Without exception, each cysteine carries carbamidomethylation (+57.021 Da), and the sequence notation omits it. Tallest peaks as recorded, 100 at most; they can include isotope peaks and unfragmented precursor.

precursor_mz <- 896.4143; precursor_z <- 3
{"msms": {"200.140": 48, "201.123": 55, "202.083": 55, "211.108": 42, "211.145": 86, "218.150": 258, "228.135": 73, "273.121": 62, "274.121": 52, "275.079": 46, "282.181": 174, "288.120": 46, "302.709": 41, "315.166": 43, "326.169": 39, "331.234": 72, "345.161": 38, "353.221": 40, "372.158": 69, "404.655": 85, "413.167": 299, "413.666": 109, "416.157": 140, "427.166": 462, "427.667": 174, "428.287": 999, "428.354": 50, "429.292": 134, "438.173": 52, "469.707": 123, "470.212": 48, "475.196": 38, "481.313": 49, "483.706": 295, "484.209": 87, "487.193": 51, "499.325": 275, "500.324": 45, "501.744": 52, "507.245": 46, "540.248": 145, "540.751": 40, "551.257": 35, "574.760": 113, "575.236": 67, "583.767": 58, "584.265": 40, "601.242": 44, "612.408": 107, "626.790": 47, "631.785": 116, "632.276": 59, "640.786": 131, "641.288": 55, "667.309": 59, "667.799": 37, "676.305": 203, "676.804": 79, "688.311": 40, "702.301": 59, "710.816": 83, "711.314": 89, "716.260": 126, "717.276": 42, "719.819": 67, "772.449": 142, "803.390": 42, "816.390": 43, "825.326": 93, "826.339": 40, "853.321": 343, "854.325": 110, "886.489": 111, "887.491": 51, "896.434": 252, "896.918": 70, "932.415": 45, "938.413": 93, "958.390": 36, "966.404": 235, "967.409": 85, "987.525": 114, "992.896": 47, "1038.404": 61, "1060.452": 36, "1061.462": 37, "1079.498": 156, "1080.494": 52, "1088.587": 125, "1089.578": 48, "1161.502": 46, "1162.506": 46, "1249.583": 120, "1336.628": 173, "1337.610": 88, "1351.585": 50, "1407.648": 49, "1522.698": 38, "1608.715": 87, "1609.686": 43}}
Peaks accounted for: none
What it could be: unknown

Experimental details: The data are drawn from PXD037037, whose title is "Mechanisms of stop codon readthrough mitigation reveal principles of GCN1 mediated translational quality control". The study covers Caenorhabditis elegans and Homo sapiens. The enzyme used for digestion was trypsin. Instrument = Q Exactive HF; fragmentation = HCD.